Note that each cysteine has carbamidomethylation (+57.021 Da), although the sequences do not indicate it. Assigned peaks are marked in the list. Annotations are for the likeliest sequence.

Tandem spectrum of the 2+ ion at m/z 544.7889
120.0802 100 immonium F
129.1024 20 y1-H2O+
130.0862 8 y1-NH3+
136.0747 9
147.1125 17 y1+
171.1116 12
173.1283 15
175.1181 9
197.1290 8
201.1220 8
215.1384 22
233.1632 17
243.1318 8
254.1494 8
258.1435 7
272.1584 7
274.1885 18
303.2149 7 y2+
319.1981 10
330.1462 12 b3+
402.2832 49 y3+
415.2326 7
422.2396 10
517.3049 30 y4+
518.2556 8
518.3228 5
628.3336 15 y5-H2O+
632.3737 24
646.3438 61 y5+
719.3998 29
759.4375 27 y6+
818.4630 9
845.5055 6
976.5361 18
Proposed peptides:
* [Gln->pyro-Glu]-QAFLEDVRK (0.99)
Chemical formula: C49H77N13O15
Error: -2.7 ppm
Explained intensity: 56%
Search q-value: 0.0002
Stretches of unproven order: Q1-F3

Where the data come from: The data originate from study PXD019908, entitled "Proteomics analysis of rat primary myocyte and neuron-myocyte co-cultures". Species of origin: Rattus norvegicus. Peptides were generated by digestion with trypsin. Note that the instrument was Q Exactive.